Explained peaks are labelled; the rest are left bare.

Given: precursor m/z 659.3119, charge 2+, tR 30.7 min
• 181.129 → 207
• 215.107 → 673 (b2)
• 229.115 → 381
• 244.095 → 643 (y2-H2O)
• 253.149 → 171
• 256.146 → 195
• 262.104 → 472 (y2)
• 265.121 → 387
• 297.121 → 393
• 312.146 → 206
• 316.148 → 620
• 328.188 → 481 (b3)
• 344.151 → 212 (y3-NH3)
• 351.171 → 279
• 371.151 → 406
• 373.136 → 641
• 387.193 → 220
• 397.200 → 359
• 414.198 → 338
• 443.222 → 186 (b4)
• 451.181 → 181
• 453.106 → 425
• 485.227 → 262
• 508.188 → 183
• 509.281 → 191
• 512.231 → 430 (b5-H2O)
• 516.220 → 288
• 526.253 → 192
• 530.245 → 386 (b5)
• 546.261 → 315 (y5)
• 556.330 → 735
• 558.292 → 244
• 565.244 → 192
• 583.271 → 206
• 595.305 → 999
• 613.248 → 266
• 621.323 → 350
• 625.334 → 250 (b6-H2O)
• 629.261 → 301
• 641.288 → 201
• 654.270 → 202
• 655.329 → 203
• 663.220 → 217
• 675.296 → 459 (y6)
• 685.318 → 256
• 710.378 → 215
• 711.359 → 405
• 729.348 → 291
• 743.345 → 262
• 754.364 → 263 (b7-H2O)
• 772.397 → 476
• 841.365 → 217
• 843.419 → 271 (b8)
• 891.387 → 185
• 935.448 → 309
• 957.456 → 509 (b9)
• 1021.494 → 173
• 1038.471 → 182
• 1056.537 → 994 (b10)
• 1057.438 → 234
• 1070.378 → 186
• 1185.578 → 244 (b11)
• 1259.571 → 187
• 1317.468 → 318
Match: DVIDSIEANVEN [99%]
Precursor error: -0.3 ppm; Matched intensity: 32%; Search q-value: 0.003; Protein match: Syntaxin-7 (STX7, O15400); Protein positions: 201-212; Organism: Homo sapiens

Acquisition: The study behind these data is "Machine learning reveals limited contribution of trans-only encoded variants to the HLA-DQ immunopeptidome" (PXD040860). The origin of the sample is Homo sapiens. Digestion protocol: none (no protease). Note that the instrument was TripleTOF 5600.